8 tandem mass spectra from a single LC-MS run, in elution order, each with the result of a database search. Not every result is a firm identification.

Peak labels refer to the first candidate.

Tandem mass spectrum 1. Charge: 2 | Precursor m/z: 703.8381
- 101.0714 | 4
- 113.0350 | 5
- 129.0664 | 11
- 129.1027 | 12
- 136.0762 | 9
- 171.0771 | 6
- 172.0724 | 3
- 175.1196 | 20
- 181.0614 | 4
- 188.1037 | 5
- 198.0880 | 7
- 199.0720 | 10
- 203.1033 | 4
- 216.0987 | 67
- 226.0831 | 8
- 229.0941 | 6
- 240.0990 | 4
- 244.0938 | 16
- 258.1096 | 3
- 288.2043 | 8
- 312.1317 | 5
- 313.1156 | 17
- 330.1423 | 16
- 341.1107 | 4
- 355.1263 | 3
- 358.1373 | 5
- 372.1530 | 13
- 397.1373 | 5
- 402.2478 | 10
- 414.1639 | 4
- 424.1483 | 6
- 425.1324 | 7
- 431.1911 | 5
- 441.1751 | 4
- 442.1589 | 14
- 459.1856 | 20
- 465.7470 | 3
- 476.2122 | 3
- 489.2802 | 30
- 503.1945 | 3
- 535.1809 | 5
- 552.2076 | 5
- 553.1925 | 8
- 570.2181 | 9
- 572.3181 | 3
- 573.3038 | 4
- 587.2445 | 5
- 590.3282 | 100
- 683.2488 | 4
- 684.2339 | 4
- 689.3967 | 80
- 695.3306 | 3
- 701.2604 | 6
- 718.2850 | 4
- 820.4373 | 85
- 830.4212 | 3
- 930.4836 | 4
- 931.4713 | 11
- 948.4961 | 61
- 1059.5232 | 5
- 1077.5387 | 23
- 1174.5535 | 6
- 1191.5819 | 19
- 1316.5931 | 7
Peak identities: 175.12 (y1), 288.20 (y2), 402.25 (y3), 489.28 (y4), 590.33 (y5), 689.40 (y6), 820.44 (y7), 948.50 (y8), 1077.54 (y9), 1191.58 (y10), 216.10 (b2), 330.14 (b3), 459.19 (b4), 587.24 (b5), 718.29 (b6), 572.32 (y5-18), 573.30 (y5-17), 930.48 (y8-18), 931.47 (y8-17), 465.75 (y8-18^2), 1059.52 (y9-18), 1174.55 (y10-17), 198.09 (b2-18), 199.07 (b2-17), 312.13 (b3-18), 313.12 (b3-17), 441.18 (b4-18), 442.16 (b4-17), 570.22 (b5-17), 701.26 (b6-17), 188.10 (a2), 431.19 (a4), 695.33 (precursor-17^2), 226.08 (internal NE-18), 229.09 (internal NN), 240.10 (internal EQ-18), 244.09 (internal NE), 258.11 (internal EQ), 358.14 (internal NNE), 372.15 (internal NEQ), 503.19 (internal NEQM), 101.07 (imm. Q)
Peptide: TNNEQMVTSNLR (0.99)
Calculated monoisotopic mass: 1405.6620 Da
Order not fixed by the main ion series: T1-N2

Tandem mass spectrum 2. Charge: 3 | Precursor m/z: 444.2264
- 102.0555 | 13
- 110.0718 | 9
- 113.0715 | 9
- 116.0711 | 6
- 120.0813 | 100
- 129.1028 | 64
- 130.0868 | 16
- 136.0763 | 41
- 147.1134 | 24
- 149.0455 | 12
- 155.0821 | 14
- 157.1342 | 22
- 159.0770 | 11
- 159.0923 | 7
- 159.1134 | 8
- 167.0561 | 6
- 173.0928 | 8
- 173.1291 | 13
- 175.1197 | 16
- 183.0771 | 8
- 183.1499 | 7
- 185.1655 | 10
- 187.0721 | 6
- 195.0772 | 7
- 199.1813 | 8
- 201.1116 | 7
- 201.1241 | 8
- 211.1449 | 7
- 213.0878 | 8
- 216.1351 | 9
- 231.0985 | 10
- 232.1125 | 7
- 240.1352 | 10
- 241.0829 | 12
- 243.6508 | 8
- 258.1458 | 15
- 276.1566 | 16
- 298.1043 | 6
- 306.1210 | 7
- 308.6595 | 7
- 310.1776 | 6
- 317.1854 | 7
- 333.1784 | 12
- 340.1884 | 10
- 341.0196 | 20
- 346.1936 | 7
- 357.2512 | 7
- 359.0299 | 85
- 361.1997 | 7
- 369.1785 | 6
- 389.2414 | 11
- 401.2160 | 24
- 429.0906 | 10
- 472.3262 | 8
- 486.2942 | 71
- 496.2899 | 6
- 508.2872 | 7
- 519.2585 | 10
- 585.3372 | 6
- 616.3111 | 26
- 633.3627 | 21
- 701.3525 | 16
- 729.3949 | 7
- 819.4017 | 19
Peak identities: 147.11 (y1), 276.16 (y2), 333.18 (y3), 519.26 (y4), 616.31 (y5), 308.66 (y5^2), 729.39 (y6), 508.29 (y9^2), 401.22 (y11^3), 129.10 (y1-18), 130.09 (y1-17), 258.15 (y2-18), 183.08 (b2-18), 298.10 (b3-18), 102.06 (a1), 173.09 (a2), 159.09 (imm. W)
Peptide: EADASKLPWGEK (0.99)
Calculated monoisotopic mass: 1329.6565 Da
Order not fixed by the main ion series: A2-D3, A4-K6

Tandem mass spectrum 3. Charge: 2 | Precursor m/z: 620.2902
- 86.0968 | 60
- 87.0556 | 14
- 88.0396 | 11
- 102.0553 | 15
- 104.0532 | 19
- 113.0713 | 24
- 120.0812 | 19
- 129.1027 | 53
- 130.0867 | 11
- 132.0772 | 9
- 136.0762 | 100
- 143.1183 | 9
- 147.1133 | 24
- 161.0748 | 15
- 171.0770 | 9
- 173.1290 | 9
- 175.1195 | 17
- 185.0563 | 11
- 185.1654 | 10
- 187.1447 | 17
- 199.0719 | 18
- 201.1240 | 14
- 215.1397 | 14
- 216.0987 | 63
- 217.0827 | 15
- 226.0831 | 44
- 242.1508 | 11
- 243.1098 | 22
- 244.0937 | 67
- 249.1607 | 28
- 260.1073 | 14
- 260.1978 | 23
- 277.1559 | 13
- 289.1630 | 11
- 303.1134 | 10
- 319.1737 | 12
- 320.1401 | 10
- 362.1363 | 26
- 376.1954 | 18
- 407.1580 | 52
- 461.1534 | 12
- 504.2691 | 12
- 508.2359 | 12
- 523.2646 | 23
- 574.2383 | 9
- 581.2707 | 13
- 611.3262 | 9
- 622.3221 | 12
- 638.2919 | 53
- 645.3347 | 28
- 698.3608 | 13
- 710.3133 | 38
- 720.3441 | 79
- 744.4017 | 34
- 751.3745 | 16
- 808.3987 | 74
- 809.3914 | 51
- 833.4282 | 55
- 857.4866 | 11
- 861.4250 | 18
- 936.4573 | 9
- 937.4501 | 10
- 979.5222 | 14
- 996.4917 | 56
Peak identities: 147.11 (y1), 260.20 (y2), 504.27 (y4), 720.34 (y6), 833.43 (y7), 996.49 (y8), 244.09 (b2), 407.16 (b3), 129.10 (y1-18), 130.09 (y1-17), 226.08 (b2-18), 87.06 (a1), 216.10 (a2), 187.14 (internal IT-28), 199.07 (internal TD-18), 215.14 (internal IT), 217.08 (internal TD), 249.16 (internal YI-28), 277.16 (internal YI), 461.15 (internal TDED), 86.10 (imm. L/I), 88.04 (imm. D), 102.06 (imm. E), 136.08 (imm. Y)
Peptide: NEYITDEDIK (0.99)
Calculated monoisotopic mass: 1238.5667 Da
Order not fixed by the main ion series: N1-E2, T5-D6, E7-D8

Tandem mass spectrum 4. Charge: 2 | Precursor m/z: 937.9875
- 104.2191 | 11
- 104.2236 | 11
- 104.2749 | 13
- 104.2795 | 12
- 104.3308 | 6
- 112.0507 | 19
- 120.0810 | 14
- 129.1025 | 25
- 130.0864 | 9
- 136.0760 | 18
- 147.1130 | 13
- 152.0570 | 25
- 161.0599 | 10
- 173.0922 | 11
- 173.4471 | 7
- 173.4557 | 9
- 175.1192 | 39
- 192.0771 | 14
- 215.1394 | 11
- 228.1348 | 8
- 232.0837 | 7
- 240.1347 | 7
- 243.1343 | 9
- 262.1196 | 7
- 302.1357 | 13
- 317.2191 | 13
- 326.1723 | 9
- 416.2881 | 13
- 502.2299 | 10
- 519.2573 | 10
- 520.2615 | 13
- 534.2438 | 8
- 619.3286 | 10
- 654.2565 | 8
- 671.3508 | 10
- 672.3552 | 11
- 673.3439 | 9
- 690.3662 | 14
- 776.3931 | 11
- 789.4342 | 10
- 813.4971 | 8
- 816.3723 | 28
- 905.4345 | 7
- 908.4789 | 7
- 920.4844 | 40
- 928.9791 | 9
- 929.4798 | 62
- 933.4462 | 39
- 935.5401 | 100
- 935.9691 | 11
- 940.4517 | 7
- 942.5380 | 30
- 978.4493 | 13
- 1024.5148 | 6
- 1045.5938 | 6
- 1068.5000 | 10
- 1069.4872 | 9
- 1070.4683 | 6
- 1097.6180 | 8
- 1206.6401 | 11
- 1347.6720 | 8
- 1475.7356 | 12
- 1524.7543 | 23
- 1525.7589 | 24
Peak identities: 175.12 (y1), 813.50 (y7), 942.54 (y8), 671.35 (b5), 933.45 (b7), 928.98 (precursor-18^2), 929.48 (precursor-17^2), 120.08 (imm. F)
Peptide: REQKEFDEQVIAINR (0.90)
Calculated monoisotopic mass: 1873.9646 Da
Order not fixed by the main ion series: R1-E5, F6-D7, Q9-N14

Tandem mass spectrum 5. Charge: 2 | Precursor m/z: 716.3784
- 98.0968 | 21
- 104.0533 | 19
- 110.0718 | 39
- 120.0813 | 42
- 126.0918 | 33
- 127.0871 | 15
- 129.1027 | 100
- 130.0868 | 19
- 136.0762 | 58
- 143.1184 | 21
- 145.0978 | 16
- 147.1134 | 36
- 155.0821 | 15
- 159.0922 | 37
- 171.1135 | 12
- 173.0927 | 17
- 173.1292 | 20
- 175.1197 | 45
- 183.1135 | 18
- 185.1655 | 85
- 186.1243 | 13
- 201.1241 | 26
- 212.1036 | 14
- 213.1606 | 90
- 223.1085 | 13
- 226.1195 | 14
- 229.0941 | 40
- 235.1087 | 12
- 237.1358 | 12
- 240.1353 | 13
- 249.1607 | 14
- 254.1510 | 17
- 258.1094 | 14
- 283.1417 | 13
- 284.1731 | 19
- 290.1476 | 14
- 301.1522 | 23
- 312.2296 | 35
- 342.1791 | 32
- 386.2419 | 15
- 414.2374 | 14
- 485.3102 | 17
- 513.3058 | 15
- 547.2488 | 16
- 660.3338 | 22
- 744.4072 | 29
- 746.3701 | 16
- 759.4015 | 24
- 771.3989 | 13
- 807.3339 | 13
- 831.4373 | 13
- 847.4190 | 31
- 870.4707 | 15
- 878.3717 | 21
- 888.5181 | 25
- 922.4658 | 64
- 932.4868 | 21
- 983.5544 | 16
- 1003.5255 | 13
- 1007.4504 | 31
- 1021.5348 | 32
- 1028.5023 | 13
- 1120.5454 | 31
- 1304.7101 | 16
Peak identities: 147.11 (y1), 746.37 (y8), 847.42 (y9), 1007.45 (y10), 213.16 (b2), 312.23 (b3), 129.10 (y1-18), 130.09 (y1-17), 201.12 (y2-17), 185.17 (a2), 258.11 (internal ADA)
Peptide: VLVLC(cam)TADAEAAAK (0.90)
Calculated monoisotopic mass: 1430.7439 Da
Order not fixed by the main ion series: V1-L2, A7-A13

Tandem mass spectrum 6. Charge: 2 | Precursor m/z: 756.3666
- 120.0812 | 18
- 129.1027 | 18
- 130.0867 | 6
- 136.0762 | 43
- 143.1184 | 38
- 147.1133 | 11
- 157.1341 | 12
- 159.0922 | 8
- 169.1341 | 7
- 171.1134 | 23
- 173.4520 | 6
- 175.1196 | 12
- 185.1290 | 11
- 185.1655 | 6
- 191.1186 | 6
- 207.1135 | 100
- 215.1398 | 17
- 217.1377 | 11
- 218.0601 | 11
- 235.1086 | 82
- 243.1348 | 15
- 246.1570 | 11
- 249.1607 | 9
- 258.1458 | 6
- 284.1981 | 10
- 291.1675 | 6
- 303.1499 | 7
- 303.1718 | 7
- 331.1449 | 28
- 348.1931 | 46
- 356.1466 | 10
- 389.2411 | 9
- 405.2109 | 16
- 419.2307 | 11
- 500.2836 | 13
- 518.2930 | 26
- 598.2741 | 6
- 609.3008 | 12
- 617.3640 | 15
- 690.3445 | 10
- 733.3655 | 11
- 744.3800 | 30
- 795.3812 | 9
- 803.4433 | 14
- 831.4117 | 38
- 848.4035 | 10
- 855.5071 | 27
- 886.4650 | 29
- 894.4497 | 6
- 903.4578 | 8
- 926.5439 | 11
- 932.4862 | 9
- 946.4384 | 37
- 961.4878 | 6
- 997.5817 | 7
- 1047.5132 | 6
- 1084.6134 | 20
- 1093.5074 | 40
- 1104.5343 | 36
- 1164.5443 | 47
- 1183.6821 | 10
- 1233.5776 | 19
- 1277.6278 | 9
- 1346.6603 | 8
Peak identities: 147.11 (y1), 389.24 (y3), 744.38 (y6), 831.41 (y7), 946.44 (y8), 1093.51 (y9), 1164.54 (y10), 1277.63 (y11), 235.11 (b2), 348.19 (b3), 419.23 (b4), 129.10 (y1-18), 130.09 (y1-17), 258.15 (y2-18), 207.11 (a2), 157.13 (internal IA-28), 185.13 (internal IA), 215.14 (internal EL-28), 243.13 (internal EL), 356.15 (internal PEE), 598.27 (internal PEELE), 120.08 (imm. F), 136.08 (imm. Y)
Peptide: AYIAFDSPEELEK (0.99)
Calculated monoisotopic mass: 1510.7191 Da
Order not fixed by the main ion series: A1-Y2, P8-E10, L11-E12

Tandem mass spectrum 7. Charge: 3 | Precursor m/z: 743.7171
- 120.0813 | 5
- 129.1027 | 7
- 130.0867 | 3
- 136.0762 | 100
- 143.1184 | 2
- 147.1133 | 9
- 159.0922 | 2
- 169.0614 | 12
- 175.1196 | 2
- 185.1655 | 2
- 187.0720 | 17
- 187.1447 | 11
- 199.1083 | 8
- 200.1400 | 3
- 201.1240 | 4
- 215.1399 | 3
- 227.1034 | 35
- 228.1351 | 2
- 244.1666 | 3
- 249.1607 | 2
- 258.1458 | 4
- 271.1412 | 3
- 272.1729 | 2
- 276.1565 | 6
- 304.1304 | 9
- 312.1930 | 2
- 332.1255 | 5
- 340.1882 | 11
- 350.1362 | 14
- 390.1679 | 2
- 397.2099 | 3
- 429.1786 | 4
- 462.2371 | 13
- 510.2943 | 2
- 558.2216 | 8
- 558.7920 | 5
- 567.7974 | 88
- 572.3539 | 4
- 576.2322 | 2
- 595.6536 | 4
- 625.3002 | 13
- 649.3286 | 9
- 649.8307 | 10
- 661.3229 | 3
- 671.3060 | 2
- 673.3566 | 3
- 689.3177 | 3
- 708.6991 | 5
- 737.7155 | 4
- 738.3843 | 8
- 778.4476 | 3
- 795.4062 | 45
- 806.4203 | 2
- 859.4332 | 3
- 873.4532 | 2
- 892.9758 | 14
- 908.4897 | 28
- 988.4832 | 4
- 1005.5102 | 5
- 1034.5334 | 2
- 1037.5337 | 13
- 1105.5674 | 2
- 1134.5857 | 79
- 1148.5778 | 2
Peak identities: 147.11 (y1), 778.45 (y7), 129.10 (y1-18), 130.09 (y1-17), 258.15 (y2-17), 1034.53 (y9-17), 737.72 (precursor-18^3), 136.08 (imm. Y)
Peptide: QNYLDGKPVYC(cam)IYVAIGQK (0.60)
Likely interfering peptide: EGYPEIGLYWEK, charge 2, m/z 742.36; its peaks: 187.07 (b2), 276.16 (y2), 350.14 (b3), 462.24 (y3), 576.23 (b5), 625.30 (y4), 689.32 (b6), 738.38 (y5), 795.41 (y6), 908.49 (y7), 1037.53 (y8), 1134.59 (y9)

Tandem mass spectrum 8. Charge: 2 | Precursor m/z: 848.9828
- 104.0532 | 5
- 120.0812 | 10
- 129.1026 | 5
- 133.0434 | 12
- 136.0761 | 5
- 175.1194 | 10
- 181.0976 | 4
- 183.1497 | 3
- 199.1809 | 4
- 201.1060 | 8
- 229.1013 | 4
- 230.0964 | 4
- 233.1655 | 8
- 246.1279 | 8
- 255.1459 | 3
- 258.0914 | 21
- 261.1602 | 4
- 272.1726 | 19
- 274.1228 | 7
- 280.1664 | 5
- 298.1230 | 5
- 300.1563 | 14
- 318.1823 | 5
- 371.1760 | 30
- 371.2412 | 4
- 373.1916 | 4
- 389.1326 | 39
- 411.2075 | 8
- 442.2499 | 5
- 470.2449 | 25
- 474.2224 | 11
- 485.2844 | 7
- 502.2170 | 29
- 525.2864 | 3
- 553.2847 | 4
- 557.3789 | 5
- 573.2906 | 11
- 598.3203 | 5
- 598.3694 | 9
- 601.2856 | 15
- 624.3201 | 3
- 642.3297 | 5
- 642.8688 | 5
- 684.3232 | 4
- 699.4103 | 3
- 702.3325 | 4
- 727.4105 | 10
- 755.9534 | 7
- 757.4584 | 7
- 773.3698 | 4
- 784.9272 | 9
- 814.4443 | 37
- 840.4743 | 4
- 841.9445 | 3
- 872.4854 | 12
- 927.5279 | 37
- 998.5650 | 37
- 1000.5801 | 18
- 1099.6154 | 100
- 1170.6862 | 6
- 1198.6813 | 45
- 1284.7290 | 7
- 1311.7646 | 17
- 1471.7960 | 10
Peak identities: 175.12 (y1), 557.38 (y5), 757.46 (y7), 872.49 (y8), 1000.58 (y9), 1170.69 (y11), 1284.73 (y12), 642.87 (y12^2), 699.41 (y13^2), 755.95 (y14^2), 300.16 (b3), 598.32 (b6), 840.47 (precursor-17^2)
Peptide: ADLLNAVKDAEGLIVR (0.90)
Calculated monoisotopic mass: 1695.9519 Da
Order not fixed by the main ion series: A1-D2, A10-E11, G12-V15

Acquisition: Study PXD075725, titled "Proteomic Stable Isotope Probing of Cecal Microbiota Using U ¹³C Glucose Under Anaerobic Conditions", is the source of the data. Proteomic stable isotope probing was used to identify active members of mouse cecal microbiota that assimilate carbon from glucose. Cecal microbiota were incubated anaerobically in deoxygenated M9 medium with 100% U-13C glucose, and proteins were analysed by metaproteomics to measure 13C incorporation. The digestion used trypsin. Instrument: Orbitrap Fusion Lumos (fragmentation by HCD).